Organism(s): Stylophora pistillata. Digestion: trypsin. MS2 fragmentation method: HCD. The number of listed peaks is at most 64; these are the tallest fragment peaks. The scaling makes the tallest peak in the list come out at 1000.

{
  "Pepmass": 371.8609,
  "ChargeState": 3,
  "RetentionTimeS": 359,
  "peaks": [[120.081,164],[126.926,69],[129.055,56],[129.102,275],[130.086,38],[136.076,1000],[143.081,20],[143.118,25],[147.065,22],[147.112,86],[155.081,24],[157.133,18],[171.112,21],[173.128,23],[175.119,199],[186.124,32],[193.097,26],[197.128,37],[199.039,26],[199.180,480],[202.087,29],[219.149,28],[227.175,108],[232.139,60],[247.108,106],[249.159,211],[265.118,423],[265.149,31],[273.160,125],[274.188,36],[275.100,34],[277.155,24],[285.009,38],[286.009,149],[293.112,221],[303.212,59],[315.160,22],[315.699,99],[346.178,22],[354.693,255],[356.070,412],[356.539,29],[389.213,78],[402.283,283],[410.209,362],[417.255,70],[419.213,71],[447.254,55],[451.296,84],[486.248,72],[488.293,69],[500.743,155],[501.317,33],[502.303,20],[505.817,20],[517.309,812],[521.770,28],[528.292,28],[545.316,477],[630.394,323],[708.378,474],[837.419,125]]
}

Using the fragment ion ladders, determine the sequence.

The 3+ precursor ion, m/z 371.8609, has neutral mass 1112.561 Da.

y ladder, read from the C-terminal end, beginning with water plus a proton (19.018):
y1 175.119: +156.101 = R
y2 303.212: +128.093 = K
y3 417.255: +114.043 = N
y4 488.293: +71.038 = A
y5 545.316: +57.023 = G
y6 708.378: +163.062 = Y
y7 837.419: +129.041 = E
Gap between the last y ion and the whole peptide (MH+): 276.15 = maybe L/I + Y; order not shown

What the steps support is [276.15 Da]EYGANKR; they leave the rest open.

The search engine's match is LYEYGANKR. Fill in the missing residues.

- LY: calculated 276.147, observed 276.15
The peptide's calculated mass is 1112.561 Da.

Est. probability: 0.99
Peak labels:
| m/z | ion |
|---|---|
| 175.12 | y1 |
| 303.21 | y2 |
| 417.26 | y3 |
| 488.29 | y4 |
| 545.32 | y5 |
| 273.16 | y5^2 |
| 708.38 | y6 |
| 354.69 | y6^2 |
| 837.42 | y7 |
| 419.21 | y7^2 |
| 500.74 | y8^2 |
| 277.16 | b2 |
| 528.29 | y5-NH3 |
| 346.18 | y6-NH3^2 |
| 410.21 | y7-H2O^2 |
| 249.16 | a2 |
| 265.12 | internal-YE-CO |
| 275.10 | internal-YE-H2O |
| 293.11 | internal-YE |
| 136.08 | imm Y |